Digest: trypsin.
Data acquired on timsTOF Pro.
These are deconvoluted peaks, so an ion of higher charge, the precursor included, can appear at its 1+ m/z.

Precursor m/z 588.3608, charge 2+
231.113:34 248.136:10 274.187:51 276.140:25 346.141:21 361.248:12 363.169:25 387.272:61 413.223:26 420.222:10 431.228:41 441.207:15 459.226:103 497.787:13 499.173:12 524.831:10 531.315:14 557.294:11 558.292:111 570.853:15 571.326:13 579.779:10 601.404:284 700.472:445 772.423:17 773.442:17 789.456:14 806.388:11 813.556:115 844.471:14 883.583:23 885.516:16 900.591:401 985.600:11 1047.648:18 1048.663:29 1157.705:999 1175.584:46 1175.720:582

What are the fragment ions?
248.136 -> a2, 274.187 -> y2, 346.141 -> b3-NH3, 363.169 -> b3, 387.272 -> y3, 459.226 -> b4-NH3, 558.292 -> b5-NH3, 601.404 -> y4, 700.472 -> y5, 772.423 -> b6-NH3, 789.456 -> b6, 813.556 -> y6, 885.516 -> b7-NH3, 900.591 -> y7, 1047.648 -> y8, 1175.720 -> precursor

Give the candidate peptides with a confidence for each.
QFSIVK(hib)IVR (90%)